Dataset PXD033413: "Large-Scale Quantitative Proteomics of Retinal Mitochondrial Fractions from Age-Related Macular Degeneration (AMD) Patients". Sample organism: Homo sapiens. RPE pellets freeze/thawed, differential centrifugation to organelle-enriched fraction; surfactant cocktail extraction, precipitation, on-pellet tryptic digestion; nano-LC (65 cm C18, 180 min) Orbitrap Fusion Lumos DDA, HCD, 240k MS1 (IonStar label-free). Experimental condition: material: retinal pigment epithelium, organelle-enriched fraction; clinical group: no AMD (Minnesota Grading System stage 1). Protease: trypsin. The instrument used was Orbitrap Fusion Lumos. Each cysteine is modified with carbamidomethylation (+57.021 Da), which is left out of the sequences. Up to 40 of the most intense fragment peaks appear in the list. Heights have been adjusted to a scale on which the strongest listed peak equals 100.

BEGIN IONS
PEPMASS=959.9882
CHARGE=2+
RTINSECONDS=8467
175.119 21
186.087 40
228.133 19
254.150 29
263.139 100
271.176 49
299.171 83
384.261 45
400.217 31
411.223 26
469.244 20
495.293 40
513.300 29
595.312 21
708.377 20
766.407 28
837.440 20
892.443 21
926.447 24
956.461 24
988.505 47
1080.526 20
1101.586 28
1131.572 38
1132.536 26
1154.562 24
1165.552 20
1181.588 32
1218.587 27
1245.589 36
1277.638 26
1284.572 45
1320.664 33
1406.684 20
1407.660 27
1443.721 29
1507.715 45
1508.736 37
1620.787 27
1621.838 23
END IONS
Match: GGALLTSTSGPGFHLM[+15.9949]LPF
Assignment confidence: strong
PTMs: oxidation on M16
Molecular formula: C88H135N21O25S
Intensity explained: 41%
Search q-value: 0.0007
Protein: Erlin-2 (ERLIN2, O94905)
Position in protein: 37-55
Organism: Homo sapiens
Observed mass: 1917.962 Da
Termini: one end was not made by the enzyme
Explained peaks: y2 at 263.139, y10 at 1131.572, y11 at 1218.587, y13 at 1406.684, y14 at 1507.715, y15 at 1620.787, b3 at 186.087, b4 at 299.171, b6 at 513.300, y14-CH4SO at 1443.721, b6-H2O at 495.293, a4 at 271.176